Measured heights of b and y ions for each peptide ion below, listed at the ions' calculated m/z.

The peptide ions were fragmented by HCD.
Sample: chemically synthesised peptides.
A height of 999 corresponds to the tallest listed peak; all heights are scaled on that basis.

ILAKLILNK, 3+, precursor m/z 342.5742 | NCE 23
147.113 ... 70 (y1),
227.175 ... 101 (b2),
244.166 ... 7 (y4 2+),
261.156 ... 120 (y2),
298.213 ... 12 (b3),
300.708 ... 8 (y5 2+),
364.755 ... 222 (y6 2+),
374.240 ... 176 (y3),
400.274 ... 576 (y7 2+),
426.307 ... 100 (b4),
456.816 ... 999 (y8 2+),
487.324 ... 177 (y4),
539.392 ... 74 (b5),
600.408 ... 425 (y5),
652.476 ... 47 (b6),
728.503 ... 145 (y6),
799.540 ... 93 (y7)

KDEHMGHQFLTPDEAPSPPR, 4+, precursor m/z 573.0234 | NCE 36
175.119 ... 119 (y1),
185.116 ... 43 (y3 2+),
244.129 ... 19 (b2),
272.172 ... 55 (y2),
277.158 ... 358 (y5 2+),
369.224 ... 427 (y3),
456.257 ... 348 (y4),
482.209 ... 153 (b8 2+),
510.231 ... 16 (b4),
553.309 ... 999 (y5),
555.743 ... 156 (b9 2+),
612.285 ... 150 (b10 2+),
624.346 ... 39 (y6),
641.271 ... 47 (b5),
662.809 ... 115 (b11 2+),
753.389 ... 23 (y7),
768.849 ... 64 (b13 2+),
833.370 ... 18 (b14 2+),
835.352 ... 79 (b7),
963.410 ... 46 (b8),
1110.479 ... 47 (b9),
1223.563 ... 47 (b10),
1324.610 ... 48 (b11)

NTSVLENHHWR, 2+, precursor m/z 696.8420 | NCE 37
175.119 ... 383 (y1),
216.098 ... 868 (b2),
303.130 ... 109 (b3),
361.198 ... 392 (y2),
375.183 ... 60 (y5 2+),
402.198 ... 50 (b4),
439.704 ... 32 (y6 2+),
496.246 ... 153 (y7 2+),
498.257 ... 459 (y3),
545.781 ... 89 (y8 2+),
589.297 ... 58 (y9 2+),
635.316 ... 313 (y4),
749.359 ... 536 (y5),
878.402 ... 611 (y6),
895.427 ... 32 (b8),
991.486 ... 999 (y7),
1032.486 ... 31 (b9),
1090.554 ... 287 (y8),
1177.586 ... 495 (y9),
1278.634 ... 24 (y10)